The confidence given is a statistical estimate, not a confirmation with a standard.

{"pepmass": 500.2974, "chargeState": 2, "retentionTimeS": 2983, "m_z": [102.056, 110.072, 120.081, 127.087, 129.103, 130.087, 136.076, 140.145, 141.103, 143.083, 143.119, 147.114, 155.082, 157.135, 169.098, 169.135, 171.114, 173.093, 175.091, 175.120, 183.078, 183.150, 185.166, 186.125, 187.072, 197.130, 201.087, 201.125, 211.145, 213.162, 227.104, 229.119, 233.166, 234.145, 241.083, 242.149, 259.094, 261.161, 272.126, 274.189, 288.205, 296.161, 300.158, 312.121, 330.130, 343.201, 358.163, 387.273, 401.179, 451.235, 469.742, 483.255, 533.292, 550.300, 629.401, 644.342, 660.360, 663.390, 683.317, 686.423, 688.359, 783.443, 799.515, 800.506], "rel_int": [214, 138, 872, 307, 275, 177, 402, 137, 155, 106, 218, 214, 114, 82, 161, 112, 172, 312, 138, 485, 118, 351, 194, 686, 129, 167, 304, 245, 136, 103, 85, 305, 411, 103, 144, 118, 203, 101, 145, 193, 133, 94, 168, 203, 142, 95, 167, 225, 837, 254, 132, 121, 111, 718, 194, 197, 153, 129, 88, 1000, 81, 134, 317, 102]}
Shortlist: {"EALGELVIR": "confident"}
Molecular formula: C44H78N12O14; Monoisotopic mass: 998.5760 Da; Matched intensity: 25%; Protein: Protein CBP3, mitochondrial (CBP3, P21560); Observed mass: 998.580 Da; Order not shown by the fragments: E1-A2, E5-L6
Peak annotations:
| m/z | ion |
|---|---|
| 102.056 | a1 |
| 173.093 | a2 |
| 175.120 | y1 |
| 183.078 | b2-H2O |
| 201.087 | b2 |
| 242.149 | ALG internal |
| 288.205 | y2 |
| 296.161 | b3-H2O |
| 300.158 | LGE internal |
| 387.273 | y3 |
| 629.401 | y5 |
| 686.423 | y6 |
| 799.515 | y7 |

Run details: This one is from Saccharomyces cerevisiae. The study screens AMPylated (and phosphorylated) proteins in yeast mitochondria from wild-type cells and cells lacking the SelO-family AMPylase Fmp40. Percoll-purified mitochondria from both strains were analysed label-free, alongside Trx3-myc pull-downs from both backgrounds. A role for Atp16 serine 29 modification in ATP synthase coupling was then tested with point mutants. The sample: material: mitochondria; genotype: wild type; method: Orbitrap Exploris 480, DDA positive mode. The protease here was trypsin. The fragments were produced by HCD.